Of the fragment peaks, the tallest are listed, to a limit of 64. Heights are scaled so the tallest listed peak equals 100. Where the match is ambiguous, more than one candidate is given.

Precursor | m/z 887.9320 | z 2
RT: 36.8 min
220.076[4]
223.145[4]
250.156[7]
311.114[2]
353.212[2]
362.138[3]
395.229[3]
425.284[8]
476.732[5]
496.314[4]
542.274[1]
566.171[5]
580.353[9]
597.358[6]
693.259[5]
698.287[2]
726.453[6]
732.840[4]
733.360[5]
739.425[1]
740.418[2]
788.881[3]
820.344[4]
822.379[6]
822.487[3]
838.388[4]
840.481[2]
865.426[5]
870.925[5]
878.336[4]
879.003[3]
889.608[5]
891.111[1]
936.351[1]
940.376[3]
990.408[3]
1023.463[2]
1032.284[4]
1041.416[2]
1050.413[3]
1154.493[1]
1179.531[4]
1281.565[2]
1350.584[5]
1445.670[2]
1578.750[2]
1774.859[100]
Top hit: TPLLATKN(+0.98)DYDTMYK (0.98)
Calculated monoisotopic mass: 1773.8495 Da
Precursor error: -0.0 ppm
Intensity explained: 54%
Backbone bonds with an ion: 9 of 14
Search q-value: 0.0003
Neutral mass: 1773.849 Da
Stretches of unproven order: T1-P2, Y10-D11, T12-M13, Y14-K15
What each peak is:
- y4, 542.274
- y6, 820.344
- y8, 1050.413
- y11, 1350.584
- y13(2+), 788.881
- b4, 425.284
- b5, 496.314
- b6, 597.358
- b8, 840.481
- b13(2+), 733.360
- y12-18, 1445.670
- b8-18, 822.487
- precursor, 1774.859

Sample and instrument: This sample is of Chlamydomonas reinhardtii origin. Sample conditions: material: purified mitochondria; extract: immunoprecipitation eluate. Proteolytic enzyme: trypsin. Acquired on Q Exactive.